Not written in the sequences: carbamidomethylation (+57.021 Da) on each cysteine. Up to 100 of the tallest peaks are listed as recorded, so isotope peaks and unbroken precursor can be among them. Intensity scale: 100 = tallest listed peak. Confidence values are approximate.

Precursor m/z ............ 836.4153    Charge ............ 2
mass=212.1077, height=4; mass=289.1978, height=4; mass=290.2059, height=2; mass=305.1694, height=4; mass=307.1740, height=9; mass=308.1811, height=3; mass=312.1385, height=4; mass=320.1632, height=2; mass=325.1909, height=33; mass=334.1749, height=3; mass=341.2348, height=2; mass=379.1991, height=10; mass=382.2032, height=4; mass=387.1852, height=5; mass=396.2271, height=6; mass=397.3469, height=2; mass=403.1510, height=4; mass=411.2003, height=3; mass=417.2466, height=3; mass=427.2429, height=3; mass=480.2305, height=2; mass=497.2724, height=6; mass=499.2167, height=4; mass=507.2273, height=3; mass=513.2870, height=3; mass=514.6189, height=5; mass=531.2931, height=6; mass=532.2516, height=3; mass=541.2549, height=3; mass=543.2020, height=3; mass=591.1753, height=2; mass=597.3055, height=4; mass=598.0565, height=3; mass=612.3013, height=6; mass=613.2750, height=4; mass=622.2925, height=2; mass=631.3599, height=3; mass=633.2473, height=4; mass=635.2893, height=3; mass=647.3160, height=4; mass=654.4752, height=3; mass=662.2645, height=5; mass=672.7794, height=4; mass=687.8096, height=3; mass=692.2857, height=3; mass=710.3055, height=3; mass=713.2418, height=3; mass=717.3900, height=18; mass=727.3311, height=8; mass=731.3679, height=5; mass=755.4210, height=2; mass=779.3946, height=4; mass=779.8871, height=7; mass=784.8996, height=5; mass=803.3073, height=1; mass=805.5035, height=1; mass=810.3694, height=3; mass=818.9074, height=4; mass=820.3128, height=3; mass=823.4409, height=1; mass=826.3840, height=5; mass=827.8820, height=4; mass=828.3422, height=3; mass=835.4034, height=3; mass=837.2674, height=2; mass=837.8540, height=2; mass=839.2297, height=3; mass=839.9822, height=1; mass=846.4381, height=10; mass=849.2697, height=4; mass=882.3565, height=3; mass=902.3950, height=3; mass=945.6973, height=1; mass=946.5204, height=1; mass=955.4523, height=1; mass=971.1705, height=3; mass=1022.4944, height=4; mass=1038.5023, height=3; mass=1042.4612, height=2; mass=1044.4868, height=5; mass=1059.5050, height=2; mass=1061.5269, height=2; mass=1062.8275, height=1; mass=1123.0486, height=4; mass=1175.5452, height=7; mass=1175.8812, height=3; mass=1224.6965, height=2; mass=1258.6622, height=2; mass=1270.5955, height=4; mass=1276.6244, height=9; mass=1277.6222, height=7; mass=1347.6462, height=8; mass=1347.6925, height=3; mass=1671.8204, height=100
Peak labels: 212.11 (b2+) | 307.17 (b3-H2O+) | 325.19 (b3+) | 379.20 (b4-NH3+) | 396.23 (b4+) | 403.15 (internal-ATDD) | 417.25 (y3+) | 497.27 (b5+) | 513.29 (y4-H2O+) | 531.29 (y4+) | 612.30 (b6+) | 710.31 (b7-NH3+) | 717.39 (y6+) | 727.33 (b7+) | 779.39 (y14++) | 826.38 (b8+) | 846.44 (y7+) | 955.45 (b9+) | 1042.46 (b10+) | 1175.55 (y10+) | 1276.62 (y11+) | 1277.62 (y11+ isotope) | 1347.65 (y12+) | 1671.82 (parent+)
Peptide call: NPIATDDVESVNEIR
Estimated probability: 0.99
Modifications: none
Calculated monoisotopic mass: 1670.8111 Da
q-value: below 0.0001
From protein: Glutamate synthase [NADPH] large chain (gltB, A0A0H3CDU5)
Position in protein: 865-879
Residues whose order the peaks leave open: E13-R15

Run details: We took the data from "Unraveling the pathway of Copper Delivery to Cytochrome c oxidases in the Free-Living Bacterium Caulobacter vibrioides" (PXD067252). In terms of species, the sample is from Caulobacter vibrioides NA1000. Experimental condition: strain: NA1000; material: whole cells. Enzyme used for proteolysis: trypsin. Instrument | timsTOF Pro.